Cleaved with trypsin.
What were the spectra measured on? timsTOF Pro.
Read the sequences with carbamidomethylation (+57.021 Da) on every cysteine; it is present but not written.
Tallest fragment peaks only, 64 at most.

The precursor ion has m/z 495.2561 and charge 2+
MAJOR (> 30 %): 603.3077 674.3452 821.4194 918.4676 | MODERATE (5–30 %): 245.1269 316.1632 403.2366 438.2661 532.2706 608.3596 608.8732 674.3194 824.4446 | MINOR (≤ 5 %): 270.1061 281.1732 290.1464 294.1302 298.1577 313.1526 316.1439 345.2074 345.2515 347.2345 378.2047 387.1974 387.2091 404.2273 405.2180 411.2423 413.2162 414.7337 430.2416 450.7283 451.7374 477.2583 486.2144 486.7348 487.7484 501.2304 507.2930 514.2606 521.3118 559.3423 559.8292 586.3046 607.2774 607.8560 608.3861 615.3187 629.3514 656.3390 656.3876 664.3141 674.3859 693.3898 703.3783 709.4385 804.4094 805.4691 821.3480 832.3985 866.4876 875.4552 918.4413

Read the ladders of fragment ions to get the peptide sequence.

The precursor ion at m/z 495.2561 carries charge 2+, so its neutral mass is 988.498 Da.

y series read C-terminus first; origin at water plus a proton (19.018):
y ion 403.2366: +384.2188 = a stretch that the mass alone does not identify
y ion 532.2706: +129.0340 = E
y ion 603.3077: +71.0371 = A
y ion 674.3452: +71.0375 = A
y ion 821.4194: +147.0742 = F
y ion 918.4676: +97.0482 = P
Last y ion to MH+: 71.04 = A

b ions, from the N-terminus, starting at a proton (1.007):
b ion 316.1632: +315.1559 = a stretch that the mass alone does not identify
b ion 387.1974: +71.0342 = A

The steps fix APFAAE{384.2188}, where a mass stands for residues that they leave open.

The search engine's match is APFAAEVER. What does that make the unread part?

The gap of 384.2188 is VER, calculated 384.212.
Whole peptide: calculated 988.498 Da, measured 988.498.

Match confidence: 0.99
Annotation:
- int. PF, 245.13
- int. FAA, 290.15
- b3-H2O, 298.16
- b3, 316.16
- b4, 387.20
- y3, 403.24
- y8-H2O^2+, 450.73
- prec-NH3^2+, 486.73
- y4-H2O, 514.26
- y4, 532.27
- y5, 603.31
- y6-H2O, 656.34
- y6, 674.35
- y7, 821.42
- y8, 918.47